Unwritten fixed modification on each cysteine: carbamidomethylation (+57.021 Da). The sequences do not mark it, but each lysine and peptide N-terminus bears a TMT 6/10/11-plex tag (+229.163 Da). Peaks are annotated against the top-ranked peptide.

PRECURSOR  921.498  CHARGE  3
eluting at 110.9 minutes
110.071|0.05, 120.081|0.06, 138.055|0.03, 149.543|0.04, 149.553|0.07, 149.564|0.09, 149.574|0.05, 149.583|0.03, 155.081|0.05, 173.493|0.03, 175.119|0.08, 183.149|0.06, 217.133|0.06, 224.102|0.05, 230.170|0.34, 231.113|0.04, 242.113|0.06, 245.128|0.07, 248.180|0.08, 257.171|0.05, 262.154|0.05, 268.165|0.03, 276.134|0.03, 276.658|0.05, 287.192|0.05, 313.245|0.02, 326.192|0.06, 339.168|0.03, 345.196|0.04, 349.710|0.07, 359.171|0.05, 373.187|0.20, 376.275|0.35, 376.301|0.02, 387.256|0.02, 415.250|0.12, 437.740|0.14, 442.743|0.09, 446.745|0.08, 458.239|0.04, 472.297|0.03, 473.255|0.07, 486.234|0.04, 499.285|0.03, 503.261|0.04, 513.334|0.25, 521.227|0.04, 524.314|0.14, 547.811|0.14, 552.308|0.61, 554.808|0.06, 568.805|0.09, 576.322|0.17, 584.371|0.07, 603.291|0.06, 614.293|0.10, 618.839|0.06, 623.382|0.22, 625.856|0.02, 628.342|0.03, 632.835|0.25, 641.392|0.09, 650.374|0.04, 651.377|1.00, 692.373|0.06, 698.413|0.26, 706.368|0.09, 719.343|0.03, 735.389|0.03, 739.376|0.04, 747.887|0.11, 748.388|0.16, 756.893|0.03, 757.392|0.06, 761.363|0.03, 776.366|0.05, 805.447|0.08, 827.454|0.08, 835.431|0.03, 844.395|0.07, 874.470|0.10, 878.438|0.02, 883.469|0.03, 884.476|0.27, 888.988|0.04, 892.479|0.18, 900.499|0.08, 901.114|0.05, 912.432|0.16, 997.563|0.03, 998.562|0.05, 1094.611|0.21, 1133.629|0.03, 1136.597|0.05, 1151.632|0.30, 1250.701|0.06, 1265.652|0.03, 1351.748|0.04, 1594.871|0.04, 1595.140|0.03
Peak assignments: 110.071 is Imm-H, 120.081 is Imm-F, 155.081 is internal PG, 217.133 is internal PF-CO, 224.102 is internal PGS-H2O, 230.170 is tag ion, 242.113 is internal PGS, 245.128 is internal PF, 257.171 is y2²⁺, 268.165 is internal GPL, 276.134 is internal FQ, 276.658 is b3²⁺, 287.192 is b1, 326.192 is b4²⁺, 339.168 is internal PGSP, 349.710 is y5²⁺, 373.187 is internal PFQ, 376.275 is y1, 387.256 is a2, 415.250 is b2, 437.740 is b7-H2O²⁺, 442.743 is y7²⁺, 446.745 is b7²⁺, 486.234 is internal PGSPF, 499.285 is y8²⁺, 513.334 is y2, 524.314 is a3, 547.811 is y9²⁺, 552.308 is b3, 568.805 is b9²⁺, 576.322 is y10²⁺, 584.371 is y3, 614.293 is internal PGSPFQ, 623.382 is y4-H2O, 625.856 is y11²⁺, 632.835 is b10²⁺, 641.392 is y4, 651.377 is b4, 698.413 is y5, 706.368 is b11²⁺, 747.887 is b12-H2O²⁺, 748.388 is b12-H2O²⁺ isotope, 756.893 is b12²⁺, 805.447 is b6, 827.454 is y6, 874.470 is b7-H2O, 883.469 is b15²⁺, 884.476 is y7, 892.479 is b7, 997.563 is y8, 1094.611 is y9, 1133.629 is y10-H2O, 1136.597 is b9, 1151.632 is y10, 1250.701 is y11, 1351.748 is y12
Shortlist: {"GQHVPGSPFQFTVGPLGEGGAHK": "99%"}
PTMs: only the fixed ones
Elemental formula: C120[13C]8H194N32[15N]2O34
Monoisotopic mass: 2761.4706 Da
Share of listed intensity explained: 78%
Bond coverage: 20 of 22
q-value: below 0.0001
Organism: Sus scrofa
Measured neutral mass: 2761.472 Da
Order taken from the database: P5-G6, P8-F9

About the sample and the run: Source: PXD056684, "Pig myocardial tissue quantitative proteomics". Biological source: Sus scrofa domesticus. Recorded for this sample: strain: Large White; material: myocardial tissue. Digestion: trypsin. The fragmentation method was HCD, and the measurements were made on Orbitrap Fusion.